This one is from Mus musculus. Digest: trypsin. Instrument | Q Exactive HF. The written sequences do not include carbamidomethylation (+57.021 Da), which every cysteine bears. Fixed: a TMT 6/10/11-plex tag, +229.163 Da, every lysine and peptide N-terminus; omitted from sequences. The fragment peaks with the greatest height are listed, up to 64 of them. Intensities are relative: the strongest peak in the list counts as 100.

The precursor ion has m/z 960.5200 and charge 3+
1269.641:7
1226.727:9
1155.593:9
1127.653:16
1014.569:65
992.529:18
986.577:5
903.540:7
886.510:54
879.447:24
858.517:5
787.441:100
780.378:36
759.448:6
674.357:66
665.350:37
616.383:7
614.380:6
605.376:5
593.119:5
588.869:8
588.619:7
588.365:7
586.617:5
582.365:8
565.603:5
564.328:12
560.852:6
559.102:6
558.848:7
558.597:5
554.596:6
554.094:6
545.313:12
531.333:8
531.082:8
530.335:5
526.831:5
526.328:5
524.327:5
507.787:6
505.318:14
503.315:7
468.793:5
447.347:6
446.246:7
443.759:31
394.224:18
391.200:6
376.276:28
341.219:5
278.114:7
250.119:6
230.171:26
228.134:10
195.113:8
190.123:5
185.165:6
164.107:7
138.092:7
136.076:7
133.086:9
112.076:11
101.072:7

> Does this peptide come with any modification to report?
No, none to report.

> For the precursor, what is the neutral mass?
By the relation M = (m/z − 1.00728) × 3, M is 2878.538 Da.

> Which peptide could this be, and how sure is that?
SEVELVQIVIDGVNYLVDCEK - strong, 90%

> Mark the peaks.
376.276 y1; 505.318 y2; 665.350 y3; 780.378 y4; 879.447 y5; 992.529 y6; 1155.593 y7; 1269.641 y8; 446.246 b2; 545.313 b3; 674.357 b4; 787.441 b5; 886.510 b6; 1014.569 b7; 1127.653 b8; 1226.727 b9; 759.448 a5; 858.517 a6; 986.577 a7; 228.134 int VQ; 250.119 int NY-CO; 278.114 int NY; 341.219 int LVQ; 391.200 int NYL; 101.072 imm Q; 136.076 imm Y; 230.171 intact tag

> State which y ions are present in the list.
y1, y2, y3, y4, y5, y6, y7 and y8.

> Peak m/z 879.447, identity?
The signal at m/z 879.447 is annotated y5: the last 5 residues (VDCEK), charge 1+.

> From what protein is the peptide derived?
Creatine kinase S-type, mitochondrial (Ckmt2, Q6P8J7), residues 379 to 399.